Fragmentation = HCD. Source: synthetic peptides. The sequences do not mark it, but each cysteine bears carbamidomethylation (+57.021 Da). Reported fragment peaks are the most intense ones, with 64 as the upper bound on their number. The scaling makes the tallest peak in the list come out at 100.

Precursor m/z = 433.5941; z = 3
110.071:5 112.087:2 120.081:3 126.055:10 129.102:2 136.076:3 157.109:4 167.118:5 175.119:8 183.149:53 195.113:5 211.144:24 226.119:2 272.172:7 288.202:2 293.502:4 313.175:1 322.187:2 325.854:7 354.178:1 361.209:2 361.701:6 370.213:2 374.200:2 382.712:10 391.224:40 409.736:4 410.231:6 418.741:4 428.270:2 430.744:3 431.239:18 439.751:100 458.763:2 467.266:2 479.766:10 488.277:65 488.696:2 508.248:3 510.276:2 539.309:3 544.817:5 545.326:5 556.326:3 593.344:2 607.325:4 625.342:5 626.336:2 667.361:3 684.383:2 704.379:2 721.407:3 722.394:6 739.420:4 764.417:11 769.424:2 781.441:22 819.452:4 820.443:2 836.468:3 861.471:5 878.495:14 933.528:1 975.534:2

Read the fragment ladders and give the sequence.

The uncharged mass of the precursor at m/z 433.5941 (3+) is 1297.760 Da.

y series, C-terminal end first, starting from the mass of water plus a proton (19.018):
y1 175.119: +156.101 = R
y2 272.172: +97.053 = P
y3 428.270: +156.098 = R
y4 556.326: +128.056 = Q
y5 684.383: +128.057 = Q
y6 781.441: +97.058 = P
y7 878.495: +97.054 = P
From the final y ion to the whole peptide (MH+): 420.27 = an open gap

Together the steps give <gap 420.27>PPQQRPR, with each open stretch written as its mass.

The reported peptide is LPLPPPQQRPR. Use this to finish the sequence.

LPLP weighs 420.274, for the gap of 420.27.
Total: 1297.762 Da calculated, 1297.760 Da from the precursor.

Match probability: 99%
Matched peaks: [(112.087, "immonium R-NH3"), (157.109, "y(1)-H2O"), (167.118, "internal PP-CO"), (175.119, "y(1)"), (183.149, "a(2)"), (195.113, "internal PP"), (211.144, "b(2)"), (226.119, "internal PQ"), (272.172, "y(2)"), (325.854, "y(8) 3+"), (354.178, "internal PQQ"), (382.712, "y(6)-NH3 2+"), (391.224, "y(6) 2+"), (428.270, "y(3)"), (431.239, "y(7)-NH3 2+"), (439.751, "y(7) 2+"), (479.766, "y(8)-NH3 2+"), (488.277, "y(8) 2+"), (510.276, "internal PQQR"), (539.309, "y(4)-NH3"), (544.817, "y(9) 2+"), (556.326, "y(4)"), (593.344, "y(10) 2+"), (607.325, "internal PPQQR"), (667.361, "y(5)-NH3"), (684.383, "y(5)"), (704.379, "internal PPPQQR"), (764.417, "y(6)-NH3"), (781.441, "y(6)"), (861.471, "y(7)-NH3"), (878.495, "y(7)")]